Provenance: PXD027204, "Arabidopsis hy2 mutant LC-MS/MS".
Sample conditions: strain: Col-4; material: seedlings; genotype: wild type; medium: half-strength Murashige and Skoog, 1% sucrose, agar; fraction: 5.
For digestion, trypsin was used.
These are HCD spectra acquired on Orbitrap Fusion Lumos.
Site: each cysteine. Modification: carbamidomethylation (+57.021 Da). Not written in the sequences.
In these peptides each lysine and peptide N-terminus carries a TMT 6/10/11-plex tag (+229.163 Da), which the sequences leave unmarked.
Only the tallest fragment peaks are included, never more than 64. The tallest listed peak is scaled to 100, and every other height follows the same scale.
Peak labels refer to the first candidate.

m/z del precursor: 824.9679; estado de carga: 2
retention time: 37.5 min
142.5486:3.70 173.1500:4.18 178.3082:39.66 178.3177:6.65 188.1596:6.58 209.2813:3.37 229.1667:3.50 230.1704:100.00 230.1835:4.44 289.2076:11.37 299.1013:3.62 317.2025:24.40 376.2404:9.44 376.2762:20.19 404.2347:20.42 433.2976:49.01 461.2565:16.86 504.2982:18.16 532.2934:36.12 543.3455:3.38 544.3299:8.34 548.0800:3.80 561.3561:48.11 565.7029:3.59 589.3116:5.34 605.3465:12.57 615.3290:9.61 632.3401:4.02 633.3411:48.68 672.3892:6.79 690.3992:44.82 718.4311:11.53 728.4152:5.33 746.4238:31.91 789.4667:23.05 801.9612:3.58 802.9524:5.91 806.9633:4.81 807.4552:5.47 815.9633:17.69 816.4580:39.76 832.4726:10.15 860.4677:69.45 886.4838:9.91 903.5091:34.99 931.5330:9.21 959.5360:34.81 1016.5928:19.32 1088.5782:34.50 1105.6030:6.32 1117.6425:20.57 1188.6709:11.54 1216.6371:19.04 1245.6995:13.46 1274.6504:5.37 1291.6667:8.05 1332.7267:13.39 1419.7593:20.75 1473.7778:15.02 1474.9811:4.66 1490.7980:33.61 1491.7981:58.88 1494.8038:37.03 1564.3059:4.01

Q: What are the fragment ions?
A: whole tag at 230.1704 | b7 at 860.4677 | y2 at 433.2976 | b5 at 633.3411 | y3 at 561.3561 | y4 at 690.3992 | p-NH3++ at 816.4580 | b4 at 532.2934 | y6 at 903.5091 | b8 at 959.5360 | b9 at 1088.5782 | b6 at 746.4238 | b1 at 317.2025 | y5 at 789.4667 | y8 at 1117.6425 | b2 at 404.2347 | y1 at 376.2762 | y7 at 1016.5928 | b10 at 1216.6371 | a4 at 504.2982 | p-H2O++ at 815.9633 | b3 at 461.2565 | y10 at 1245.6995 | y11 at 1332.7267 | a5 at 605.3465 | y9 at 1188.6709 | a6 at 718.4311 | a1 at 289.2076 | a7 at 832.4726 | y6-NH3 at 886.4838 | b5-H2O at 615.3290 | a2 at 376.2404 | y3-NH3 at 544.3299 | y4-H2O at 672.3892 | b6-H2O at 728.4152 | y3-H2O at 543.3455

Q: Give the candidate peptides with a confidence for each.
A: SSGATLNVEQGK
Estimated probability: 0.99